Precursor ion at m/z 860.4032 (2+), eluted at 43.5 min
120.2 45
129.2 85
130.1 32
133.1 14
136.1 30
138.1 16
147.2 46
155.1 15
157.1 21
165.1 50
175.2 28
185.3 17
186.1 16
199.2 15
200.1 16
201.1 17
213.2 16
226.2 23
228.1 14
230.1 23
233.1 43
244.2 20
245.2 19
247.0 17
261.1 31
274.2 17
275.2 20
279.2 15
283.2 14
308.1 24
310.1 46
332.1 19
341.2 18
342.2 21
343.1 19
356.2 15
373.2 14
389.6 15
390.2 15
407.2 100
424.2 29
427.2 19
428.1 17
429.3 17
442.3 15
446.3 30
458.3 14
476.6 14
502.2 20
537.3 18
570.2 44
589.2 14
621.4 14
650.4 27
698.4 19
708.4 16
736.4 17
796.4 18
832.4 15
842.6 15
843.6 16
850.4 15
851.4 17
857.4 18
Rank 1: GVFC[+57.0215]NDESIKYPYK
ID confidence: 0.99
Mods: carbamidomethylation on C4 | Explained intensity: 31% | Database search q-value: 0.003 | Source protein: Phospholipid phosphatase 1 (PLPP1, O14494) | Protein's organism: Homo sapiens | Precursor neutral mass: 1718.792 Da | Residues the ladder does not order: G1-V2, F3-I9
What each peak is: 147.2 is y1, 310.1 is y2, 407.2 is y3, 570.2 is y4, 698.4 is y5, 157.1 is b2, 390.2 is y3-NH3, 129.2 is a2 or y1-H2O, 851.4 is parent-H2O^2+, 120.2 is immonium F, 136.1 is immonium Y

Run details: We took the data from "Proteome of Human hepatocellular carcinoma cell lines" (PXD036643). Organism of origin: Homo sapiens. Proteomic profiling of nine commonly used hepatocellular carcinoma cell lines, with each cell line's digest fractionated by high-pH reversed-phase chromatography into six fractions and analysed by data-dependent LC-MS/MS. The aim is a proteome overview of the cell lines and a spectral library for DIA quantification. The runs here are the six fractions of one replicate of the HCCLM3 cell line. Recorded for this sample: run type: fraction series; strain: HCCLM3; material: cultured cells; health: hepatocellular carcinoma; medium: DMEM with 10% fetal bovine serum; extract: whole-cell lysate tryptic peptides, high-pH reversed-phase fractionated; fraction: 4. The proteins underwent trypsin digestion. Instrument: Q Exactive HF; fragmentation: HCD. Expect fragment mass errors of up to 0.5 m/z.